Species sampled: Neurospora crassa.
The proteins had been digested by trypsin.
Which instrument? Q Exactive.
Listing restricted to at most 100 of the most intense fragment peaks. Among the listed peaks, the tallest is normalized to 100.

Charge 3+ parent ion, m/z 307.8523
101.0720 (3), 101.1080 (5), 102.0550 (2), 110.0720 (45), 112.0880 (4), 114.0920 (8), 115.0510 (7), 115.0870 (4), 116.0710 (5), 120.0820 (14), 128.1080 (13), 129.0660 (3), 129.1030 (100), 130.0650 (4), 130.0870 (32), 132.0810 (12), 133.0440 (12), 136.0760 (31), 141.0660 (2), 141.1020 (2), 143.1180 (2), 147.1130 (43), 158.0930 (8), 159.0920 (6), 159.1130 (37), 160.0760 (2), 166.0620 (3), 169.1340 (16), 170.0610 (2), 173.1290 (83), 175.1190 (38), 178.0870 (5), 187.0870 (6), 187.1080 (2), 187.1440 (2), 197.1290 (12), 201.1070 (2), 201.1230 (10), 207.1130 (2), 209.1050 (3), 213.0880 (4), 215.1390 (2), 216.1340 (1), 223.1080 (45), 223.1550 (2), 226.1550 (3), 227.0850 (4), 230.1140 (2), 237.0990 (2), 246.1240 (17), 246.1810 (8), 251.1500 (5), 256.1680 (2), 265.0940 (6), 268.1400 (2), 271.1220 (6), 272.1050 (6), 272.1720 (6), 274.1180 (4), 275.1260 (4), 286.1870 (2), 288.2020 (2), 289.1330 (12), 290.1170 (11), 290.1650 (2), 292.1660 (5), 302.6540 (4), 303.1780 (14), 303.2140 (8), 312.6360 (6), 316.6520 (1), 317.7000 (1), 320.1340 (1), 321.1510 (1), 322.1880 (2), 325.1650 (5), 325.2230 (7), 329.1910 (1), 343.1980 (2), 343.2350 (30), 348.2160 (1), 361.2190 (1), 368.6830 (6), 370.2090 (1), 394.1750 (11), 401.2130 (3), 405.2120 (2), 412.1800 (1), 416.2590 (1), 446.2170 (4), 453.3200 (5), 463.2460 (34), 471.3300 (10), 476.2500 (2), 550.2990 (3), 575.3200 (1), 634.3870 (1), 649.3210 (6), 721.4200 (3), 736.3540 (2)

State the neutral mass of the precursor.
Applying (m/z − 1.00728) × 3 yields 920.535 Da.

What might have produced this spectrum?
SISYKPVK - confident

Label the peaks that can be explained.
101.1080 -> imm K, 129.1030 -> y1-H2O, 130.0870 -> y1-NH3, 136.0760 -> imm Y, 147.1130 -> y1, 173.1290 -> a2, 201.1230 -> b2, 246.1810 -> y2, 290.1650 -> b5(2+), 317.7000 -> y5(2+), 325.2230 -> y3-H2O, 343.2350 -> y3, 361.2190 -> y6(2+), 453.3200 -> y4-H2O, 471.3300 -> y4, 476.2500 -> int. SYKP, 634.3870 -> y5, 721.4200 -> y6

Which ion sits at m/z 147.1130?
m/z 147.1130 = y1; the last residue (K), charge 1+.

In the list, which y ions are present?
y1, y2, y3, y4, y5 and y6.

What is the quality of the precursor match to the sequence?
The error is +2.1 ppm, given a calculated m/z of 307.8516.